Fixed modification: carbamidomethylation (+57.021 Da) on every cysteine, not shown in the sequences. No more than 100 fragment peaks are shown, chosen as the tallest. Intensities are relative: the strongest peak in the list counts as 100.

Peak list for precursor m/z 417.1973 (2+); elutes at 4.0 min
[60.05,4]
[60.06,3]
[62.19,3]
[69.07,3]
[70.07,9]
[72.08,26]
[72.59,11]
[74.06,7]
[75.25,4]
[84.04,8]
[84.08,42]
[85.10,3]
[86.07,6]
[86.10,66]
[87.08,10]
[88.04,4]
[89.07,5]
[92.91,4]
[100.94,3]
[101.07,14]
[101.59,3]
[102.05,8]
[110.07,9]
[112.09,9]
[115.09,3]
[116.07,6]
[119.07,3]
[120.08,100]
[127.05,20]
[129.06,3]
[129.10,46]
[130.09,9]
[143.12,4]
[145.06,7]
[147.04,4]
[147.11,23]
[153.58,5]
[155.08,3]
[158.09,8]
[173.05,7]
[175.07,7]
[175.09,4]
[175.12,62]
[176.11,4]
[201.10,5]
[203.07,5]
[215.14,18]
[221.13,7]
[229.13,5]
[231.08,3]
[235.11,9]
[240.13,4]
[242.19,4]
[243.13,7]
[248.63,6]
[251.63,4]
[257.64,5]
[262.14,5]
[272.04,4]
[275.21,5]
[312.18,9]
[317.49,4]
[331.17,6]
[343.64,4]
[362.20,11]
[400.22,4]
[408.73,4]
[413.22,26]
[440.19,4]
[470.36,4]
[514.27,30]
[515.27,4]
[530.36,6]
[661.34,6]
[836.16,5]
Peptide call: GDFTTHR (99%)
Modifications: none
Formula: C35H52N12O12
Calculated mass: 832.3828 Da
Matched intensity: 37%
Bonds covered: 5 of 6
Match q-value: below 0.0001
Protein: Putative Heavy metal efflux system, membrane fusion protein (NITMOv2_2615, A0A0K2GDK0)
Location: 108-114
Taxon: Nitrospira moscoviensis
Observed mass: 832.380 Da
Annotation: 74.06 (imm(T)), 88.04 (imm(D)), 110.07 (imm(H)), 112.09 (imm(R-NH3)), 120.08 (imm(F)), 145.06 (a2), 158.09 (y1-NH3), 173.05 (b2), 175.12 (y1), 248.63 (y4-H2O++), 257.64 (y4++), 312.18 (y2), 331.17 (y5++), 413.22 (y3), 514.27 (y4), 661.34 (y5)

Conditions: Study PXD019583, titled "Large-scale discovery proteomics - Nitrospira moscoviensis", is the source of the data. Source species: Nitrospira moscoviensis. The sample: run type: fraction series; strain: M-1; genome: NZ_CP011801.1; material: cells; medium: NOB mineral salts medium with nitrite; setting: membrane bioreactor, steady state; extract: soluble protein fraction, high pH reversed-phase fractionated; fraction: high pH fraction 8. Protein digestion was performed with trypsin. Note that the instrument was Q Exactive.